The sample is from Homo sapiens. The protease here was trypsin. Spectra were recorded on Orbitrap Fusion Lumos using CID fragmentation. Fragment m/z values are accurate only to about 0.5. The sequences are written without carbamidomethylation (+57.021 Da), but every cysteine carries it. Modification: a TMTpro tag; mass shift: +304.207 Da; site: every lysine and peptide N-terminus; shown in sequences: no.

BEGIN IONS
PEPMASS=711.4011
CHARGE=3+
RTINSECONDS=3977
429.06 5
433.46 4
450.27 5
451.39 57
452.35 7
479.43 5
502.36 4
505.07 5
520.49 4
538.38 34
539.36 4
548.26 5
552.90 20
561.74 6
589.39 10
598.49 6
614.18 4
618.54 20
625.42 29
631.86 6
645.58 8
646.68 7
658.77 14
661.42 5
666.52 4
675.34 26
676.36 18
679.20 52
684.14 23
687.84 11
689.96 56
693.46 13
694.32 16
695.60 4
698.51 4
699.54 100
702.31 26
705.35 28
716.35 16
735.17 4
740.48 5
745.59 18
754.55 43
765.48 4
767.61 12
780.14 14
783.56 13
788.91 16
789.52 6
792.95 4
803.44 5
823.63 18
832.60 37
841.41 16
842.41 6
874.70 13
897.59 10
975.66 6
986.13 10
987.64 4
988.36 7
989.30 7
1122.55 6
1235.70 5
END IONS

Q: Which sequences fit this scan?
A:
* QLGISATM(+15.99)LNASSSK (very strong, 99%)

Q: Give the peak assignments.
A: b4-NH3 (699.54), y1 (451.39), b12^2 (754.55), b14-H2O^2 (832.60), y2 (538.38), y3 (625.42), b10^2 (675.34), b8-H2O^2 (552.90), b9^2 (618.54), b12-H2O^2 (745.59), b13-H2O^2 (788.91), b14^2 or y14-H2O^2 (841.41), b6 (874.70), y5 (783.56), y6 (897.59), y1+i (452.35), b8 (1122.55), b7 (975.66), b5 (803.44), b9 (1235.70), b7-H2O^2 (479.43), b10-H2O^2 (666.52), y2+i (539.36), b4-H2O (698.51)

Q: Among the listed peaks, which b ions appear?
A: b5, b6, b7, b8, b9, b10 and b12.

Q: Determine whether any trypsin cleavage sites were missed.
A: Zero missed sites.

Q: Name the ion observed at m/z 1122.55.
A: Ion: b8. m/z: 1122.55. Corresponds to the first 8 residues (QLGISATM), charge 1+.

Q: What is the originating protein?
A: ATP-dependent DNA helicase Q1 (RECQL, P46063), residues 153 to 167.